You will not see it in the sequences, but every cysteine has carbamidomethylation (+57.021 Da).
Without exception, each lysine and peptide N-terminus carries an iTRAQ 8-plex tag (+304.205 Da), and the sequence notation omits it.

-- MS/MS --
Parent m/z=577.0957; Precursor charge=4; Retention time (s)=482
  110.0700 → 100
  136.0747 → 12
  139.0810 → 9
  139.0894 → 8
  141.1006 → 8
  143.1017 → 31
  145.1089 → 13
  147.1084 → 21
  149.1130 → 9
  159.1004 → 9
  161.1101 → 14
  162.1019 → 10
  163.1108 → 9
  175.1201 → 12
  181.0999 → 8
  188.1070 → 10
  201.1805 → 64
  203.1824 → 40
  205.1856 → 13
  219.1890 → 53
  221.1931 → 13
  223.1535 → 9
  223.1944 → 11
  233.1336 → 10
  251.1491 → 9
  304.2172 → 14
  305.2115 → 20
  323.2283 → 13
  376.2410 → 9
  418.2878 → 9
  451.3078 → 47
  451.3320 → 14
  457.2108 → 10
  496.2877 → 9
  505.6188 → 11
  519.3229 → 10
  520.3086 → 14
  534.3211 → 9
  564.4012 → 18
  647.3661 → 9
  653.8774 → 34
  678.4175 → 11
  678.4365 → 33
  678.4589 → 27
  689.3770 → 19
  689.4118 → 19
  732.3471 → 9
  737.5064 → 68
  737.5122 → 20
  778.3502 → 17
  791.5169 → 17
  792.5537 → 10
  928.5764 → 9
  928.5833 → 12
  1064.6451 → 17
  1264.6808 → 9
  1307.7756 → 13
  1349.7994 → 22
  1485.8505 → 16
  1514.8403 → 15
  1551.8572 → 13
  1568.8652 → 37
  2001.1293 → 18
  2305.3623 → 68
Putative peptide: KPTEQGGAHINLK (confident)
Modified residues: only the fixed ones; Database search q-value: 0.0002; Species: Arachis hypogaea
Ions assigned:
immonium H	110.0700
precursor	2305.3623
y1	451.3078
y12	1568.8652
b7²⁺	653.8774
y3	678.4365
b1	737.5122
intact tag	305.2115
b8²⁺	689.4118
y2	564.4012
y4	791.5169
b4	1064.6451
b9	1514.8403
y7-NH3²⁺	520.3086
y12-NH3	1551.8572
y5	928.5833
b9³⁺	505.6188

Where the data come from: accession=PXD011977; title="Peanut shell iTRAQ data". The sample was obtained from Arachis hypogaea. The sample: run type: fraction series; material: shell; extract: high-pH reversed-phase peptide fraction; itraq channels: mixed treatment conditions. Enzyme used for proteolysis: trypsin. Mass spectrometer: TripleTOF 5600.